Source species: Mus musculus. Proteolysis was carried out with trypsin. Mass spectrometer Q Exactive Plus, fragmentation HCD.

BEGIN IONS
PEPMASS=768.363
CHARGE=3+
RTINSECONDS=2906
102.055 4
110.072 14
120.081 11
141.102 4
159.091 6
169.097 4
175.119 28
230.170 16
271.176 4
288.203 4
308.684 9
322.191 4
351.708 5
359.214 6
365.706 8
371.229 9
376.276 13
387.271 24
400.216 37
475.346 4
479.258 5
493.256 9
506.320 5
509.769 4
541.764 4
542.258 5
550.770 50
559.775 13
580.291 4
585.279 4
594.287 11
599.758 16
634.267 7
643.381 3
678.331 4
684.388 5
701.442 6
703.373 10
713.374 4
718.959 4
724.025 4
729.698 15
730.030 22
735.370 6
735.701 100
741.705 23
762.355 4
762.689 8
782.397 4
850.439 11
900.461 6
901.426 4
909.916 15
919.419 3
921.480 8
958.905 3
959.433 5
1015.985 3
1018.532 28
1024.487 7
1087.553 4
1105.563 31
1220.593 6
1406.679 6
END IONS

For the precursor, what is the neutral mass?
By the relation M = (m/z − 1.00728) × 3, M is 2302.067 Da.

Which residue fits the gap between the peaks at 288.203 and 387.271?
The difference is 99.068, which corresponds to valine (V), residue mass 99.068.

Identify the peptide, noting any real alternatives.
(tmt)-ETRNS(ph)WDSPAFSNDVIR, almost certain

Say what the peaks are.
m/z 102.055: E immonium
m/z 120.081: F immonium
m/z 141.102: int PA-28
m/z 159.091: W immonium
m/z 169.097: int PA
m/z 175.119: y1
m/z 230.170: whole tag
m/z 271.176: y2-17
m/z 288.203: y2
m/z 308.684: b3^2
m/z 359.214: b1
m/z 365.706: b4^2
m/z 387.271: y3
m/z 400.216: b5-98^2
m/z 493.256: b6-98^2
m/z 509.769: y9^2
m/z 550.770: b7-98^2
m/z 594.287: b8-98^2
m/z 599.758: b7^2
m/z 634.267: b8-18^2
m/z 678.331: b10-98^2
m/z 703.373: y6
m/z 713.374: b4-17
m/z 735.701: precursor-98^3
m/z 762.355: precursor-18^3
m/z 762.689: precursor-17^3
m/z 850.439: y7
m/z 909.916: b14-98^2
m/z 921.480: y8
m/z 958.905: b14^2
m/z 1015.985: b16-98^2
m/z 1018.532: y9
m/z 1087.553: y10-18
m/z 1105.563: y10
m/z 1220.593: y11
m/z 1406.679: y12

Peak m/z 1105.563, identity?
For m/z 1105.563, the assignment is y10: the last 10 residues (SPAFSNDVIR), charge 1+.